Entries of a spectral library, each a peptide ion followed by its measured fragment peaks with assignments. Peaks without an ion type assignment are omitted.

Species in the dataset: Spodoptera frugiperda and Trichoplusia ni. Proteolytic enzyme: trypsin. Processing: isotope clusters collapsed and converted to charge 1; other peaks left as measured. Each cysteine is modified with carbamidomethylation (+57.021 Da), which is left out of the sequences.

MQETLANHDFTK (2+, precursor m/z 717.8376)
129.102 7 y1-H2O
130.086 6 y1-NH3
147.113 16 y1
232.112 5 a2
243.080 25 b2-NH3
248.161 14 y2
253.093 2 int(HD)
258.108 11 int(QE)
260.107 66 b2
341.147 5 int(QET-H2O)
359.159 4 int(QET)
367.136 5 int(NHD)
372.123 2 b3-NH3
389.149 18 b3
395.229 10 y3
438.177 9 int(ANHD)
472.186 8 b4-H2O
473.244 2 y8²⁺
490.197 7 b4
510.257 15 y4
585.251 7 b10-H2O²⁺
629.308 5 y5-H2O
643.312 11 y11-H2O²⁺
647.315 27 y5
744.336 6 y6-NH3
761.359 33 y6
814.390 4 y7-H2O
815.370 7 y7-NH3
832.396 67 y7
945.481 44 y8
1028.518 4 y9-H2O
1046.528 71 y9
1157.554 37 y10-H2O
1175.571 100 y10
1286.605 33 y11-NH3
P(correct): 99%

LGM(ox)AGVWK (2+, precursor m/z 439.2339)
129.103 20 y1-H2O
130.086 12 y1-NH3
143.118 10 a2
147.113 22 y1
159.092 17 imm. W
171.113 25 b2
205.064 5 int(GM(ox))
254.150 4 b3-CH4SO
276.103 4 int(GM(ox)A)
315.182 3 y2-H2O
316.165 4 y2-NH3
318.148 3 b3
333.123 5 int(GM(ox)AG)
333.193 44 y2
375.170 3 int(M(ox)AGV)
432.256 3 y3
489.283 24 y4
517.282 3 a6
545.274 3 b6
560.320 34 y5
643.358 34 y6-CH4SO
700.378 89 y7-CH4SO
707.362 16 y6
764.375 100 y7
P(correct): 99%

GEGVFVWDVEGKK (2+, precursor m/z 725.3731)
120.080 12 imm. F
129.102 22 y1-H2O
159.077 3 a2
186.124 5 int(GK)
187.071 15 b2
219.149 5 int(VF-CO)
244.093 27 b3
247.144 5 int(VF)
315.165 26 a4
332.230 6 y3
343.159 5 b4
461.274 3 y4
560.337 4 y5
675.363 6 y6
861.445 65 y7
960.515 41 y8
1107.583 100 y9
1263.666 6 y11
P(correct): 99%